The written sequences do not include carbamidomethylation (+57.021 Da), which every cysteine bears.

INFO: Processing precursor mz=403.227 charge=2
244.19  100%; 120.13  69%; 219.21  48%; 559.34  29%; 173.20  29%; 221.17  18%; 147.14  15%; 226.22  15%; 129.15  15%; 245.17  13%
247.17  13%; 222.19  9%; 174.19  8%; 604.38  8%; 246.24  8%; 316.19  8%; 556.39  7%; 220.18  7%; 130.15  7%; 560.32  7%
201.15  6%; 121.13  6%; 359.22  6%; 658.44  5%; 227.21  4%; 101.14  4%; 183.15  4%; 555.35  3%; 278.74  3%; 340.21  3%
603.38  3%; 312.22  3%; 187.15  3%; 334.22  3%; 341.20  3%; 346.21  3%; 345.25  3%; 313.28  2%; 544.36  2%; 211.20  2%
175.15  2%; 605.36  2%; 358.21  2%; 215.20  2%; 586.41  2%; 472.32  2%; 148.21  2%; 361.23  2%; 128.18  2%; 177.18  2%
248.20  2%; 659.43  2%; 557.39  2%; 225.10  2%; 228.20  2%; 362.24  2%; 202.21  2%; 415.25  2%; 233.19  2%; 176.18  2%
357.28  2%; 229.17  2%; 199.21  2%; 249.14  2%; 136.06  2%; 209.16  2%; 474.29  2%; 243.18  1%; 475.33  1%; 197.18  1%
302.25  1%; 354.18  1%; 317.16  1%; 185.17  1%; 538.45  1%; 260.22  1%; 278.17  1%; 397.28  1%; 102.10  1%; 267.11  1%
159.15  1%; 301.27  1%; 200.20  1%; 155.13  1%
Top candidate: FVSLDPK
Certainty: confident
Not ruled out: nothing close
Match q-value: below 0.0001 | Source protein: DNA-directed RNA polymerase subunit Rpo4 (rpo4, A9A2P0) | Location: 41-47 | Residues the ladder does not order: none
Fragment matches:
129.15  y1-18
147.14  y1
219.21  a2
226.22  y2-18
244.19  y2
247.17  b2
316.19  b3-18
334.22  b3
359.22  y3
472.32  y4
544.36  b5-18
559.34  y5
560.32  y5 13C
658.44  y6

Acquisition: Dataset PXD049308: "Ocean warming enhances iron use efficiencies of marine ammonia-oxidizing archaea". The biological material was derived from Nitrosopumilus maritimus SCM1. Conditions of this sample: strain: SCM1; material: whole cells; medium: trace metal clean medium with 1 mM ammonia. The proteins had been digested by trypsin. MS/MS acquired on Orbitrap Fusion. Fragment masses are of low resolution, good to about 0.5 m/z.